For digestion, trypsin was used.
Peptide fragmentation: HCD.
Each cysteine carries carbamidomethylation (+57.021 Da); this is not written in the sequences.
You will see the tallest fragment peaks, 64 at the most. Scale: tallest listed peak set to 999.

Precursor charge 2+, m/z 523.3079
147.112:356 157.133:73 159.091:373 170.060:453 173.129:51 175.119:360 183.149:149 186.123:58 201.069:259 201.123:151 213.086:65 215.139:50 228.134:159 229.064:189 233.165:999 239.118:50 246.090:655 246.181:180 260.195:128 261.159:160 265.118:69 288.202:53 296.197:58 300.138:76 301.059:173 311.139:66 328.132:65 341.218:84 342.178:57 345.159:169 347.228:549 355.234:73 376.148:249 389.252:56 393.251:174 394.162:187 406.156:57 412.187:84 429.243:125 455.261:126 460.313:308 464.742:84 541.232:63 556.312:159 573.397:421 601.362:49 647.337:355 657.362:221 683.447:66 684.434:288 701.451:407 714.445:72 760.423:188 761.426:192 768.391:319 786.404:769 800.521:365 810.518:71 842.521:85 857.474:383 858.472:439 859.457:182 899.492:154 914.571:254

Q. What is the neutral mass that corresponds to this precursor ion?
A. Take the m/z, subtract 1.00728, multiply what remains by 2, and you get 1044.601 Da.

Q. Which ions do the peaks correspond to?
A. 147.11: y1, 260.20: y2, 347.23: y3, 460.31: y4, 573.40: y5, 701.45: y6, 800.52: y7, 914.57: y8, 246.09: b2, 345.16: b3, 786.40: b7, 899.49: b8, 683.45: y6-H2O, 684.43: y6-NH3, 229.06: b2-NH3, 328.13: b3-NH3, 341.22: internal VQL, 342.18: internal NVQ, 355.23: internal QLI, 455.26: internal NVQL

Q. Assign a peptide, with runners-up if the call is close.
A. MNVQLISLK
Posterior probability: 99%

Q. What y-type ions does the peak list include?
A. y1, y2, y3, y4, y5, y6, y7 and y8.